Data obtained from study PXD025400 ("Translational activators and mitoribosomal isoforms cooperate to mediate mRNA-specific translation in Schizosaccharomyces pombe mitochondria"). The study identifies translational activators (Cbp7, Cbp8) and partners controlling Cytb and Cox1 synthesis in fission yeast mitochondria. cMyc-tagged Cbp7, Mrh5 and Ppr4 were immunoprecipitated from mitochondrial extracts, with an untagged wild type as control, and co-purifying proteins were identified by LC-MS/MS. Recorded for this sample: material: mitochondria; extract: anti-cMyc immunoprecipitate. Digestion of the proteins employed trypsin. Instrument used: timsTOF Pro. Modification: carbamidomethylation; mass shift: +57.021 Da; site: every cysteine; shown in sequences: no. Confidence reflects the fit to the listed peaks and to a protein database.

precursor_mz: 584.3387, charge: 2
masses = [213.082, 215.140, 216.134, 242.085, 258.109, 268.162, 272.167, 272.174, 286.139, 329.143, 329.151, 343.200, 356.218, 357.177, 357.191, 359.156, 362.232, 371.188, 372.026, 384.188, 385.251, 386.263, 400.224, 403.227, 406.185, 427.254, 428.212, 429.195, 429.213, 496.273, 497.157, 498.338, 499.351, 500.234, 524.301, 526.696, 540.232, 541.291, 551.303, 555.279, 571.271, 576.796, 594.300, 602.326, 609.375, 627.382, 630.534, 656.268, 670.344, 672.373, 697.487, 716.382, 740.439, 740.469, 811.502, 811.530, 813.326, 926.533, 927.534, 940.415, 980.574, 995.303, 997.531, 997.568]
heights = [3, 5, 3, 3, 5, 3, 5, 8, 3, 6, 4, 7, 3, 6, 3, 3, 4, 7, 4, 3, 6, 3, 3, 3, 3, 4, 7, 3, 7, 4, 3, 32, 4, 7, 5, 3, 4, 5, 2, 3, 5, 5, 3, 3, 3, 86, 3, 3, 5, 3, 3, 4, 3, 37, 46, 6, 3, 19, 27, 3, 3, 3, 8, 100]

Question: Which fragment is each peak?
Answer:
272.174  y2 +PR
385.251  y3 +I
498.338  y4 +I
627.382  y5 +E
740.469  y6 +I
811.502  y7 +A
926.533  y8 +D
997.568  y9 +A
357.177  b4
428.212  b5 +A
541.291  b6 +I
670.344  b7 +E
609.375  y5-H2O
258.109  ADA internal
286.139  VAD internal
356.218  IEI internal
427.254  AIEI internal
429.195  DAIE internal

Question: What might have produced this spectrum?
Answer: AVADAIEIIPR
Match confidence: 0.99
Competing matches: none

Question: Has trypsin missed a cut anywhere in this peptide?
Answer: Zero.

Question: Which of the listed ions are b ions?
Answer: b4, b5, b6 and b7.